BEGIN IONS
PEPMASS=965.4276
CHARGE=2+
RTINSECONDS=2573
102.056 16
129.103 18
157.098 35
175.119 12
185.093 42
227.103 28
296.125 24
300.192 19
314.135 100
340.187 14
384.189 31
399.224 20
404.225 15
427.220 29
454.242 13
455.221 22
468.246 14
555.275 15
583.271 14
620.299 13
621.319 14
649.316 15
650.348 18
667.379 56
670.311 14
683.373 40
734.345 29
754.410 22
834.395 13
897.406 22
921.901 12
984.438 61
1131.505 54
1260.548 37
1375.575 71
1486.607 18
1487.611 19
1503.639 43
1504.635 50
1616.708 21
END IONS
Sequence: SPELQDEFSYNSETQR
Match confidence: 0.99
Not ruled out: none found
Modified residues: none
Calculated monoisotopic mass: 1928.8388 Da
Mass error: +0.9 ppm
Intensity explained: 75%
Protein: Arfaptin-2-like isoform X1 (LOC116286661, A0A6P8H8K2)
Protein positions: 205-220
Peak assignments: b3+ (314.135), y11+ (1375.575), y8+ (984.438), y9+ (1131.505), y12+ isotope (1504.635), y12+ (1503.639), b2+ (185.093), y10+ (1260.548), a2+ (157.098), b4+ (427.220), y6+ (734.345), int. PE (227.103), b3-H2O+ (296.125), y7+ (897.406), y13+ (1616.708), a4+ (399.224), y12-NH3+ isotope (1487.611), y12-NH3+ (1486.607), immonium E (102.056), y3+ (404.225), b5+ (555.275), int. PELQ (468.246), b6+ (670.311), int. PELQD (583.271), int. PEL (340.187), y5+ (620.299), y1+ (175.119), y15++ (921.901)

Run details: This one is from Actinia fragacea. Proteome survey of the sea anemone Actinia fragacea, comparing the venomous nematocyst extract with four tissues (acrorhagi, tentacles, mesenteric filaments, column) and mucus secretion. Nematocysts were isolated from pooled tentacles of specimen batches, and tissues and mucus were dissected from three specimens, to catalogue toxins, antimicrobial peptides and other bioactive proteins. Conditions of this sample: extract: SDT buffer protein extract, trypsin digest. Digestion: trypsin. Spectra were acquired by HCD fragmentation; the instrument was Q Exactive HF.